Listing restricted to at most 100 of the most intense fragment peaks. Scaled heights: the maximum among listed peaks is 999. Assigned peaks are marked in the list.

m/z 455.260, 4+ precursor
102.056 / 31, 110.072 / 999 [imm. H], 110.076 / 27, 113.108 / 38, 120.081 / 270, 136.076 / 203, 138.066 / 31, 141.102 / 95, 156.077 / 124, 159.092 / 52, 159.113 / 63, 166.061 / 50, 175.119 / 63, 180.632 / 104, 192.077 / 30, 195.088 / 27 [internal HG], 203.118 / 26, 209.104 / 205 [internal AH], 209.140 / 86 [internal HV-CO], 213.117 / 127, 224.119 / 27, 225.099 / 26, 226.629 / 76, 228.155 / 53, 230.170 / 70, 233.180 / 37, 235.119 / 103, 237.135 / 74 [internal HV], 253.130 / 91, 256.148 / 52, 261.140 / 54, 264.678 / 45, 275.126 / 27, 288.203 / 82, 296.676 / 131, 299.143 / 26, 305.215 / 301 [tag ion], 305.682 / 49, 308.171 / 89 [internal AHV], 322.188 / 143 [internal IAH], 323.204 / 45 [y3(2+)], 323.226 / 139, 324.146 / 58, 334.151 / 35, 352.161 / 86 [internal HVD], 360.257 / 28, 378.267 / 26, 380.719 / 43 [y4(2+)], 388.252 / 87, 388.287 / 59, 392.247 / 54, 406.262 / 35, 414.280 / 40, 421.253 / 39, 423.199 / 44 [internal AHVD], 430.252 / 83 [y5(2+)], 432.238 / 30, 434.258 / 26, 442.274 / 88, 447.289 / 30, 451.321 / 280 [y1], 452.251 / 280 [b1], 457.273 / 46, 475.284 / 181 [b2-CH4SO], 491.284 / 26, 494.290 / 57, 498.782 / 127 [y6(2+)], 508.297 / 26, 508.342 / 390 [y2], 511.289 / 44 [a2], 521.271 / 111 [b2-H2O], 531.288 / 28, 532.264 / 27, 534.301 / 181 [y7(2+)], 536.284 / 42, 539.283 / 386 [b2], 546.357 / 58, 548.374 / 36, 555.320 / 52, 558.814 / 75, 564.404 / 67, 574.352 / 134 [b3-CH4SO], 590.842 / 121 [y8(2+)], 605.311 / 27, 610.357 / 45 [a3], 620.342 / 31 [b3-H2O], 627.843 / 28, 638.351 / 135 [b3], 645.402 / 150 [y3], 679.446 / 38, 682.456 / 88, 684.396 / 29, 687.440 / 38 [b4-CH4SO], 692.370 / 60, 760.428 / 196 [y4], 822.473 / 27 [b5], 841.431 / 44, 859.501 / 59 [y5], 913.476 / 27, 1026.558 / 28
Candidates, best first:
1. (tmtpro)-M(ox)SVIAHVDHGK(tmtpro)	very high, 99%
Modified residues: a TMTpro tag on the N-terminus, oxidation on M1 and a TMTpro tag on K11; Molecular formula: C67[13C]14H134N18[15N]4O22S; Calculated mass: 1817.0115 Da; Explained intensity: 56%; Backbone bonds with an ion: 10 of 10; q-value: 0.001; Protein match: Elongation factor 2 (EEF2, P13639); Location: 22-32; Organism: Homo sapiens; Observed mass: 1817.011 Da; Residues the ladder does not order: none

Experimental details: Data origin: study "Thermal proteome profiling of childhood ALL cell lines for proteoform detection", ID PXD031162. Material from Homo sapiens was analysed. Digestion was done with trypsin. Spectra from Q Exactive HF, fragmentation method HCD.